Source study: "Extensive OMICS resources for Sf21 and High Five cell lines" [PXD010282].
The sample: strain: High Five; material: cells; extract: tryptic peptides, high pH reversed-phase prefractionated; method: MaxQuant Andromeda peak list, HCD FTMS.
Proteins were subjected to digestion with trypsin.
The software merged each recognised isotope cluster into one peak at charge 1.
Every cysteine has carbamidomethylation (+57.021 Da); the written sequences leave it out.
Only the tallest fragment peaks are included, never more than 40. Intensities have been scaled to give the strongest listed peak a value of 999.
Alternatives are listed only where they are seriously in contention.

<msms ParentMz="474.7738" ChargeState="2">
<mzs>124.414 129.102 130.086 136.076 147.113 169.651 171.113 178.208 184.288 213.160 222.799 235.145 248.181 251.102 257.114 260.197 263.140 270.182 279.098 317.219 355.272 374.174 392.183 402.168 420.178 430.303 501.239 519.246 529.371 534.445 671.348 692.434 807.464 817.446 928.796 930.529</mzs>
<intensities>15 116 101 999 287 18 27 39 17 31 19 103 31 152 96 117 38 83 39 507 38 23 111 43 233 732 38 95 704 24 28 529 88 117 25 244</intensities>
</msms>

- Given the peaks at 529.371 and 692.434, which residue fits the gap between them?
  The separation is 163.063, consistent with tyrosine (Y) at residue mass 163.063.

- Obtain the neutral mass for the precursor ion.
  947.533 Da, calculated as (m/z − 1.00728) × 2.

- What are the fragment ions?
  y1-18 129.102, y1-17 130.086, immonium Y 136.076, y1 147.113, internal LG 171.113, internal VL 213.160, internal YV-28 235.145, internal DY-28 251.102, b2 257.114, y2 260.197, internal YV 263.140, internal VLG 270.182, internal DY 279.098, y3 317.219, a3 392.183, b3-18 402.168, b3 420.178, y4 430.303, b4-18 501.239, b4 519.246, y5 529.371, y6 692.434, y7 807.464

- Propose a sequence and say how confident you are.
  #1 (fo)-LDYVLGLK, 85%